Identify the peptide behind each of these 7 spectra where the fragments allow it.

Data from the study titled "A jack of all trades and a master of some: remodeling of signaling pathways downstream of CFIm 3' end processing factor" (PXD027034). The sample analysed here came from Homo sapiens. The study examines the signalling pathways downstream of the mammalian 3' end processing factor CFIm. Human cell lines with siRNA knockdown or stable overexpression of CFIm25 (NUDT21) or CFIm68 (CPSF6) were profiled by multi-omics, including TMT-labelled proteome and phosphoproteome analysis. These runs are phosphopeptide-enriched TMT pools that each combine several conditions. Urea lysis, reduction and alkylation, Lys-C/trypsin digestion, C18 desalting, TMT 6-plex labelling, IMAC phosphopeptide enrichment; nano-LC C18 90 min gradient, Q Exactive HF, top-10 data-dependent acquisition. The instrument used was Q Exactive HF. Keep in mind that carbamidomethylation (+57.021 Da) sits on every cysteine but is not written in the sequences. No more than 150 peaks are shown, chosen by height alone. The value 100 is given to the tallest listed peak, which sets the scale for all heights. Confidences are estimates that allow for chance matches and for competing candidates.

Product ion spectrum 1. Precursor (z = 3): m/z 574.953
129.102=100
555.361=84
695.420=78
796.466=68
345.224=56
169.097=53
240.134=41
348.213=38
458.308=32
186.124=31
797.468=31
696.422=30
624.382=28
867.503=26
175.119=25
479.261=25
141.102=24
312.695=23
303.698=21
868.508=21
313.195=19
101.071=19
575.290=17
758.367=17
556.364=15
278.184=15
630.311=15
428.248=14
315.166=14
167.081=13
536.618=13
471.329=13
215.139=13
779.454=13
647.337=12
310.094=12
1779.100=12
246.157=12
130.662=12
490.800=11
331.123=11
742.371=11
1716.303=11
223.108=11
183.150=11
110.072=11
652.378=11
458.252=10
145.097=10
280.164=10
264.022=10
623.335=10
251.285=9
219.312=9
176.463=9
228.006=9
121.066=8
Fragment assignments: y(1) +R = 175.119 | y(2) +A = 246.157 | y(3) +V = 345.224 | y(4) +I = 458.308 | y(5) +P = 555.361 | y(5) 2+ = 278.184 | b(2) +GK = 186.124 | b(3) +E = 315.166 | b(4) +L = 428.248 | b(6) +SD = 630.311 | b(7) +Q = 758.367 | y(6)-H3PO4 = 624.382 | y(6)-H3PO4 2+ = 312.695 | y(7)-H3PO4 = 695.420 | y(7)-H3PO4 2+ = 348.213 | y(8)-H3PO4 = 796.466 | y(9)-H3PO4 = 867.503 | b(2)-NH3 = 169.097 | internal-SDQ = 331.123 | imm. Q = 101.071 | y(5) isotope = 556.364 | y(7)-H3PO4 isotope = 696.422 | y(8)-H3PO4 isotope = 797.468 | y(9)-H3PO4 isotope = 868.508
Suggested sequence: GKELSDQATAS[Phospho]PIVAR (very high, 99%)
Calculated monoisotopic mass: 1721.8349 Da

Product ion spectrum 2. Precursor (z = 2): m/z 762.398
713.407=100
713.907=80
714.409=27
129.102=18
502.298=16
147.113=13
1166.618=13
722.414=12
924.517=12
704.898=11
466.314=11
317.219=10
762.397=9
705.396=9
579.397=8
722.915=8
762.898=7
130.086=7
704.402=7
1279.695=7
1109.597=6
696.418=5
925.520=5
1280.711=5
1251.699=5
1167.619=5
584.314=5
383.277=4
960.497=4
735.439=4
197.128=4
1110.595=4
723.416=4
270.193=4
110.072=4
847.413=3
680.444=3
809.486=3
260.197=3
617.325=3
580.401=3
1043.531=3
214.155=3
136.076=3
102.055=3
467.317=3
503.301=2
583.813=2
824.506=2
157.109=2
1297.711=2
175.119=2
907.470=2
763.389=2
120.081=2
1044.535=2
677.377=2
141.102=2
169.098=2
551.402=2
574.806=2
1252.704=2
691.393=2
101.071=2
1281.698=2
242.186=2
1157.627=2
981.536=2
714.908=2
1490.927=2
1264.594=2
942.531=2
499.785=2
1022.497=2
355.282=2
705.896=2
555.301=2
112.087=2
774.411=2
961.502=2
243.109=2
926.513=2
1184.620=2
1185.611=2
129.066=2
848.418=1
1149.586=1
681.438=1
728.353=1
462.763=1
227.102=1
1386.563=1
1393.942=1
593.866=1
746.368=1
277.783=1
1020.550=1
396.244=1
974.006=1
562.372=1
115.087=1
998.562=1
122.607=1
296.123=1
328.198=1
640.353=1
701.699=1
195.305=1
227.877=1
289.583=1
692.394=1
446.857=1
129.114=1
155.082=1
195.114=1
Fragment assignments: -
Suggested sequence: not identified

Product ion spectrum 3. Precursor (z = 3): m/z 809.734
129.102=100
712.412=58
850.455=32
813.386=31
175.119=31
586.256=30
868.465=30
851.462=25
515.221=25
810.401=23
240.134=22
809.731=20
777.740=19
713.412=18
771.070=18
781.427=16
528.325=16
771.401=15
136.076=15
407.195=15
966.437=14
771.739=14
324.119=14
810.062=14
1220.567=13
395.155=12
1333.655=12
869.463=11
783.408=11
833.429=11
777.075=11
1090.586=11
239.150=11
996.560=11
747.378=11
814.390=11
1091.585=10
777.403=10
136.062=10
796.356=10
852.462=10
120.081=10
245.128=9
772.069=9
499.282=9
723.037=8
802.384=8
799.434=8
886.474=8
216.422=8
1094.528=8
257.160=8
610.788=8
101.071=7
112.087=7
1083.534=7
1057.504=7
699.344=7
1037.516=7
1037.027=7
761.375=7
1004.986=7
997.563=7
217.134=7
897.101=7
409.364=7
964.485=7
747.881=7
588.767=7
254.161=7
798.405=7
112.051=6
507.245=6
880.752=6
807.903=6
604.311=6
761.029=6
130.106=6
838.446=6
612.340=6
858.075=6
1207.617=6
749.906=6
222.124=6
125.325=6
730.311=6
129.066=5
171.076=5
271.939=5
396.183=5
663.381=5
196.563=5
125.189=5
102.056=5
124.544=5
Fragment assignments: y(1) +R = 175.119 | y(4) +PQK = 528.325 | y(6) +PS = 712.412 | y(8) +SS[Phospho] = 966.437 | y(9) +K = 1094.528 | y(10) +I = 1207.617 | y(10) 2+ = 604.311 | y(13) 2+ +PFY = 807.903 | b(2) +KQ = 257.160 | b(6) = 699.344 | b(7) +N = 813.386 | b(7) 2+ = 407.195 | b(9) +PF = 1057.504 | b(10) +Y = 1220.567 | b(10) 2+ = 610.788 | b(11) +I = 1333.655 | y(7)-H3PO4 = 781.427 | y(8)-H3PO4 = 868.465 | y(9)-H3PO4 = 996.560 | y(18)-H3PO4 2+ = 1037.027 | b(2)-H2O = 239.150 | b(2)-NH3 = 240.134 | b(2)-H2O 2+ = 120.081 | b(7)-NH3 = 796.356 | precursor-H3PO4 3+ = 777.075 | precursor 3+ = 809.731 | internal-PF-CO = 217.134 | internal-PF = 245.128 | imm. Q = 101.071 | imm. E = 102.056 | imm. R-NH3 = 112.087 | imm. Y = 136.076 | y(6) isotope = 713.412 | precursor-H3PO4 3+ isotope = 777.403 | precursor-H3PO4 3+ 2nd isotope = 777.740 | precursor 3+ isotope = 810.062 | precursor 3+ 2nd isotope = 810.401 | b(7) isotope = 814.390 | y(8)-H3PO4 isotope = 869.463 | y(9)-H3PO4 isotope = 997.563 | y(18)-H3PO4 2+ isotope = 1037.516
Suggested sequence: KQEQANNPFYIKSS[Phospho]PSPQKR (moderate, 80%) / KQEQANNPFYIKS[Phospho]SPSPQKR (very low, 15%)

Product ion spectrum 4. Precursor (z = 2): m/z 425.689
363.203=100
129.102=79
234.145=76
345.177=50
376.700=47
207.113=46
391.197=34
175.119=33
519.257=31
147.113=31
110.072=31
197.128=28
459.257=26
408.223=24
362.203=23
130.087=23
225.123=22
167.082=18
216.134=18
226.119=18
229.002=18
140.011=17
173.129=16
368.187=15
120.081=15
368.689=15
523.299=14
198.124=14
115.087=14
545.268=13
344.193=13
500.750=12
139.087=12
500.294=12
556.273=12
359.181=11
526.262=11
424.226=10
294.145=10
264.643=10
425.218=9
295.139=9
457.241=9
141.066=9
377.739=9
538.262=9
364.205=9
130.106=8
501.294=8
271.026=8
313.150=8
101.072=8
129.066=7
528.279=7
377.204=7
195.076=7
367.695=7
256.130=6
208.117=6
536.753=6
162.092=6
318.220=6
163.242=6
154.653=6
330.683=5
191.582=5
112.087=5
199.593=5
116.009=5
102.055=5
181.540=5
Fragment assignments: y(1) +K = 147.113 | y(2) +S = 234.145 | y(1)-H2O = 129.102 | y(1)-NH3 = 130.087 | y(2)-H2O = 216.134 | y(3)-H2O = 363.203 | y(4)-NH3 2+ = 226.119 | y(5)-NH3 = 538.262 | b(2)-H3PO4 = 198.124 | b(5)-H3PO4 = 519.257 | precursor-H3PO4 2+ = 376.700 | imm. F = 120.081 | y(1)-H2O isotope = 130.106 | y(3)-H2O isotope = 364.205 | precursor-H3PO4 2+ isotope = 377.204
Suggested sequence: KS[Phospho]SSFSK (moderate, 70%) / KSS[Phospho]SFSK (very low, 20%) / KSSS[Phospho]FSK (very low, 10%)

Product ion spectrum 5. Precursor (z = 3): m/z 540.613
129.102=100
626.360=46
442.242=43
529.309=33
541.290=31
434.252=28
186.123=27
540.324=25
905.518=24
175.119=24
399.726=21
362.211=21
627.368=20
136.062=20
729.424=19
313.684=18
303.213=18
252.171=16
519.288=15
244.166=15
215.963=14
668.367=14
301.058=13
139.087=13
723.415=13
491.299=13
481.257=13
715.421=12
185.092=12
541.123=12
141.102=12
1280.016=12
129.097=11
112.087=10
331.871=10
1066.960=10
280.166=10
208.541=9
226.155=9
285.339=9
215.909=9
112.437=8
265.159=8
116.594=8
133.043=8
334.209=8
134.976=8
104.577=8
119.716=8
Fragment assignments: -
Suggested sequence: no reliable match

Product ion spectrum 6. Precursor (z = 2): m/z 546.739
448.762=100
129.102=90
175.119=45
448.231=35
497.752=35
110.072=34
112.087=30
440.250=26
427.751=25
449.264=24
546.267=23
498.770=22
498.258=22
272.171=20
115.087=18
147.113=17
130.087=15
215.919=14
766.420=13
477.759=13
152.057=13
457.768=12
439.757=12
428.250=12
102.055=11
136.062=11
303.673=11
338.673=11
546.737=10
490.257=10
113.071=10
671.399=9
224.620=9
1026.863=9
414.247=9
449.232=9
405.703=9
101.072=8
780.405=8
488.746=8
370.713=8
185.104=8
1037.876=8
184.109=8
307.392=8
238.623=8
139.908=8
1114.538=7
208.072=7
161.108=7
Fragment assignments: -
Suggested sequence: not identified

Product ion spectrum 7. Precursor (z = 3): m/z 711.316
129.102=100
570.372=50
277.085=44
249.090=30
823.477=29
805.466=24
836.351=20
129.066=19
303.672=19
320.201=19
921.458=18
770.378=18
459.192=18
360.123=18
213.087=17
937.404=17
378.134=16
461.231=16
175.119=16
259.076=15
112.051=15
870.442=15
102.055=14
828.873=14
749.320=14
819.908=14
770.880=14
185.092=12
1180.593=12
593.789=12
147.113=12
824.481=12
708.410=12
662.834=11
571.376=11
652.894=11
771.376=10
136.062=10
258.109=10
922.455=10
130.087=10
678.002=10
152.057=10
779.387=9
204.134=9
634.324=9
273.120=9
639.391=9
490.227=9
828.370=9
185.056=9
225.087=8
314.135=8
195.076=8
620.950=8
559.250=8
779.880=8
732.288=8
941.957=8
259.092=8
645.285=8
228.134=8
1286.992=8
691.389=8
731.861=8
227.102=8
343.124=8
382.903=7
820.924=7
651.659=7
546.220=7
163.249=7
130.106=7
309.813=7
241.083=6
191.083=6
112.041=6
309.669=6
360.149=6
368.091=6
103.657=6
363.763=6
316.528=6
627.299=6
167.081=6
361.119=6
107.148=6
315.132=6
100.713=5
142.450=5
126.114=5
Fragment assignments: -
Suggested sequence: no confident match